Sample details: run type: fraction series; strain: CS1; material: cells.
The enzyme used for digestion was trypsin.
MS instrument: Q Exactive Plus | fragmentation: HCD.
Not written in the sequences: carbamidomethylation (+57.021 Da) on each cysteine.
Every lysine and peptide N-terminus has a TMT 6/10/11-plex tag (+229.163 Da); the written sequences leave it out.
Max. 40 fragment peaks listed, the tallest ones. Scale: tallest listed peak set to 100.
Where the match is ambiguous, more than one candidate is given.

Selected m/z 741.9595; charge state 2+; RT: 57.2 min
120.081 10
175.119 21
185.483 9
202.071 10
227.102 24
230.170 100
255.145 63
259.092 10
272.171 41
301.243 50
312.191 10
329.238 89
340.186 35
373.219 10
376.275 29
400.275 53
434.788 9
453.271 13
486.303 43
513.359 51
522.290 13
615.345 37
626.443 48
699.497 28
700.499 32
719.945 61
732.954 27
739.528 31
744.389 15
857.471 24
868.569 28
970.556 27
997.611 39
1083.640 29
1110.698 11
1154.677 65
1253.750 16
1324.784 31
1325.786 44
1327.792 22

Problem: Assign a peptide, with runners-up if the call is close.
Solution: VALLIEELTPR [99%]

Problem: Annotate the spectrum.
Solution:
* 175.119 = y1
* 230.170 = cleaved tag
* 255.145 = y2-NH3
* 259.092 = internal-EE
* 272.171 = y2
* 301.243 = a1
* 312.191 = internal-LTP
* 329.238 = b1
* 373.219 = y3
* 400.275 = b2
* 486.303 = y4
* 513.359 = b3
* 615.345 = y5
* 626.443 = b4
* 732.954 = prec-H2O++
* 739.528 = b5
* 744.389 = y6
* 857.471 = y7
* 868.569 = b6
* 970.556 = y8
* 997.611 = b7
* 1083.640 = y9
* 1110.698 = b8
* 1154.677 = y10

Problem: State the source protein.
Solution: RNA polymerase sigma factor (DQK91_19695, A0A6P1ZDP3), residues 204 to 214.

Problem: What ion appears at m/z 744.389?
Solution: The peak at m/z 744.389 belongs to y6, i.e. the last 6 residues (EELTPR), charge 1+.

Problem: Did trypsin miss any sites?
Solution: Missed cleavages: none.

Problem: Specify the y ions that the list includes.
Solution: y1, y2, y3, y4, y5, y6, y7, y8, y9 and y10.